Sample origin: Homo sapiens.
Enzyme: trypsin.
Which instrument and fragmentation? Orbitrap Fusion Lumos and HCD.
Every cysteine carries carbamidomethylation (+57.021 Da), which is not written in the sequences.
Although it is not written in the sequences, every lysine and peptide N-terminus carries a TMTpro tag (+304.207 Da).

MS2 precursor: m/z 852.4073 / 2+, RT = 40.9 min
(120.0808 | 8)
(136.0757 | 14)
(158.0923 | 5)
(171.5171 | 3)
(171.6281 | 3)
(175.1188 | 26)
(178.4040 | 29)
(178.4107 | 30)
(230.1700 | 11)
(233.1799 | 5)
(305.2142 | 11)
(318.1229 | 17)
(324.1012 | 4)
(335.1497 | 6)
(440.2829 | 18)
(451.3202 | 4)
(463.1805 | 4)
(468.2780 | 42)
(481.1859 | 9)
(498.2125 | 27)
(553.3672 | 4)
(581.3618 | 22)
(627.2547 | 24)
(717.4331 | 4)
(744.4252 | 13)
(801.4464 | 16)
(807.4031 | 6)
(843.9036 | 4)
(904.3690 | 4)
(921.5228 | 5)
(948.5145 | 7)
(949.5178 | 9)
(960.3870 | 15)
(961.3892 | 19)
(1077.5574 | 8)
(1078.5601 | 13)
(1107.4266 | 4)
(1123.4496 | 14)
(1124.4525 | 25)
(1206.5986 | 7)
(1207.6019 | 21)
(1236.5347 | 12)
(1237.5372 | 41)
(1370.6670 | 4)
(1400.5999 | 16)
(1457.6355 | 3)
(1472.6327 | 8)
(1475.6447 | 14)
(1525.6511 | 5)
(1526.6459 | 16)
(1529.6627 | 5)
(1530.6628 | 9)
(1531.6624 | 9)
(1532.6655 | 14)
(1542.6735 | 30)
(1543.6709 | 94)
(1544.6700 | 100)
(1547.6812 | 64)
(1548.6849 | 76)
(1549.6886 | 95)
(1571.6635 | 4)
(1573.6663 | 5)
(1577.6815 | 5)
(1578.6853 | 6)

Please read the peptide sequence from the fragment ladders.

Charge 2+ and m/z 852.4073 put the neutral mass of the precursor at 1702.800 Da.

Beginning at water plus a proton (19.018), read the y ions from the C-terminus:
y1 175.1188: +156.1010 = R
y2 335.1497: +160.0309 = C(+57.02)
y3 498.2125: +163.0628 = Y
y4 627.2547: +129.0422 = E
y 960.3870: +333.1323 = maybe F + W, or M(+15.99) + W; order not shown
y 1123.4496: +163.0626 = Y
y 1236.5347: +113.0851 = L/I
Intact peptide (MH+) less the final y ion: 467.27 = Y with the terminal +304.21

b ladder (N-terminus first), start = proton (1.007):
b1 468.2780: +467.2707 = Y with the terminal +304.21
b2 581.3618: +113.0838 = L/I
b3 744.4252: +163.0634 = Y
b4 801.4464: +57.0212 = G
b5 948.5145: +147.0681 = F
b6 1077.5574: +129.0429 = E
b7 1206.5986: +129.0412 = E
From the final b ion to the whole peptide (MH+ minus water): 479.20 = a stretch of undetermined residues

The assignment is YLYGFEEYCR, and calculation gives its mass as 1702.799 Da. Telling L from I takes more than these masses.

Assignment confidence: almost certain
Marked peaks: y1 = 175.1188, y2 = 335.1497, y3 = 498.2125, y4 = 627.2547, y7 = 960.3870, y8 = 1123.4496, y9 = 1236.5347, b1 = 468.2780, b2 = 581.3618, b3 = 744.4252, b4 = 801.4464, b5 = 948.5145, b6 = 1077.5574, b7 = 1206.5986, y1-17 = 158.0923, y2-17 = 318.1229, y3-17 = 481.1859, a1 = 440.2829, a2 = 553.3672, internal GFEE = 463.1805, imm F = 120.0808, imm Y = 136.0757, tag ion = 305.2142, y7 13C = 961.3892